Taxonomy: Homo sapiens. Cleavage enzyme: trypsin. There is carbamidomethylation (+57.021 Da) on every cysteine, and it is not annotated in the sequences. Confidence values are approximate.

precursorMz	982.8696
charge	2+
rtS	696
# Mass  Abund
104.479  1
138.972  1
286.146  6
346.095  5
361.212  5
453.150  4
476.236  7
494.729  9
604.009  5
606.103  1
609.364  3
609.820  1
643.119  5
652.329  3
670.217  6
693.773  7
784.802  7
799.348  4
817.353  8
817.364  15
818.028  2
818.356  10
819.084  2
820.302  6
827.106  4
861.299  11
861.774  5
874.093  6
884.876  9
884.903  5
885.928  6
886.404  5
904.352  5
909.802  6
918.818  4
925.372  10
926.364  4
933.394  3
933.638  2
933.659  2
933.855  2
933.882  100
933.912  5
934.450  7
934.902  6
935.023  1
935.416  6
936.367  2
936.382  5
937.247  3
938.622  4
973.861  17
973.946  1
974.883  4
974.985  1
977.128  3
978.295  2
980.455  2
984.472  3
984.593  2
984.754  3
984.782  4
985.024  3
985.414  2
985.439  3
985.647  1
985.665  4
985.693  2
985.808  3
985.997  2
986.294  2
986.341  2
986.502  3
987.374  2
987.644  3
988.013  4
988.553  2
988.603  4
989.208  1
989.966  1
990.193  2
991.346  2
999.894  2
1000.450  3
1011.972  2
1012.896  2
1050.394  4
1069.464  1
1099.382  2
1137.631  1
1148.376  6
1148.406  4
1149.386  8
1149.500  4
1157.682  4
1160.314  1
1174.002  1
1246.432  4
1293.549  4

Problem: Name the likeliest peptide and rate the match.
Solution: RES(+79.97)RQES(+79.97)DPEDDDVK
Confidence: secure, 98%
Could also be: none close

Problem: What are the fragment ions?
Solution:
361.21  y3
476.24  y4
817.35  y7
1099.38  y9
286.15  b2
453.15  b3
1148.38  b8
909.80  b14 2+
799.35  y7-H2O
1050.39  b8-H3PO4
933.88  prec-H3PO4 2+
973.86  prec-H2O 2+
1149.39  b8 iso1

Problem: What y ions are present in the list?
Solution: y3, y4, y7 and y9.